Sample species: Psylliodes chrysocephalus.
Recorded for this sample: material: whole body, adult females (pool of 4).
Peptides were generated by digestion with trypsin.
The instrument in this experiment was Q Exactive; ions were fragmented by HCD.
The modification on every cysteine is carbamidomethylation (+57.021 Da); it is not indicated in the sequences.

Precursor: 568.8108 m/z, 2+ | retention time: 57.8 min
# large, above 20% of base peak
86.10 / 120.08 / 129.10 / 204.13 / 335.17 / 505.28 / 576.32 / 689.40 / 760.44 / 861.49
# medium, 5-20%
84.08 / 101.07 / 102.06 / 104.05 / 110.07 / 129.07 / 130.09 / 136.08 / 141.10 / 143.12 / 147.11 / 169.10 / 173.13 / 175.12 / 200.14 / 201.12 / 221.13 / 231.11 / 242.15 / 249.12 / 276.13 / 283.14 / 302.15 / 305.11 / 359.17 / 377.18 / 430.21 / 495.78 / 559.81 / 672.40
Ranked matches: {"GAFTAIAGLMGK": "99%"}
PTMs: none
Molecular formula: C51H85N13O14S
Calculated monoisotopic mass: 1135.6060 Da
Precursor error: +1.0 ppm
Matched intensity: 81%
Cleavages seen: 9 of 11
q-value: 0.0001
Organism: Psylliodes chrysocephalus
Order not fixed by the main ion series: G1-A2, G8-L9
Peaks accounted for:
- imm(F), 120.08
- imm(L/I), 86.10
- y7+, 689.40
- y6+, 576.32
- y1-H2O+, 129.10
- y8+, 760.44
- y2+, 204.13
- y5+, 505.28
- y9+, 861.49
- y3+, 335.17
- imm(M), 104.05
- FT-CO internal, 221.13
- imm(K-NH3), 84.08
- b3+, 276.13
- FT-H2O internal, 231.11
- FT internal, 249.12
- y1+, 147.11
- b5-H2O+, 430.21
- IAG internal, 242.15
- b4-H2O+, 359.17
- b4+, 377.18
- a2+, 101.07
- b2+, 129.07
- y1-NH3+, 130.09
- precursor-H2O++, 559.81
- y10-H2O++, 495.78